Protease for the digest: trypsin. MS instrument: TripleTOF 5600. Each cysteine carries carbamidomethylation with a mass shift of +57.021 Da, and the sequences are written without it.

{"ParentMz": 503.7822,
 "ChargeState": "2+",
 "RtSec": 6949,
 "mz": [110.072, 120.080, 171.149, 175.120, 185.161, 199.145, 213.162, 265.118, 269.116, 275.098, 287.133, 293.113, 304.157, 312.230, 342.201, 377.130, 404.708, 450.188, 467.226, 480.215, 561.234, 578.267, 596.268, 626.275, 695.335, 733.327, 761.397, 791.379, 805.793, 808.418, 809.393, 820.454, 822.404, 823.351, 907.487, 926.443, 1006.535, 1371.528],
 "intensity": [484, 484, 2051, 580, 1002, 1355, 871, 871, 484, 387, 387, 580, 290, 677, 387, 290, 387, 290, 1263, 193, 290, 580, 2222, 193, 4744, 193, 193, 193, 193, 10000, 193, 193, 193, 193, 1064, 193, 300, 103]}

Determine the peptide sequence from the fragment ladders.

The neutral mass is 1005.550 Da for the 2+ precursor at m/z 503.7822.

We read the y series from the C-terminus, starting from water plus a proton (19.018):
y1 175.120: +156.102 = R
y2 304.157: +129.037 = E
y3 467.226: +163.069 = Y
y4 596.268: +129.042 = E
y5 695.335: +99.067 = V
y6 808.418: +113.083 = L/I
y7 907.487: +99.069 = V
Between the last y ion and the whole peptide (MH+): 99.07 = V

The b ions, taken from the N-terminus, build up from a proton (1.007):
b2 199.145: +198.138 = tentatively V + V
b3 312.230: +113.085 = L/I

Peptide: VVIVEYER | calculated mass: 1005.549 Da. These steps cannot tell L from I.

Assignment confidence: 99%
Marked peaks:
ion	m/z
a2	171.15
y1	175.12
b2	199.15
int(VI)	213.16
int(EY-CO)	265.12
y2-NH3	287.13
int(EY)	293.11
y2	304.16
b3	312.23
int(IVE)	342.20
y6^2	404.71
y3	467.23
y4-H2O	578.27
y4	596.27
y5	695.34
y6-NH3	791.38
y6	808.42
y7	907.49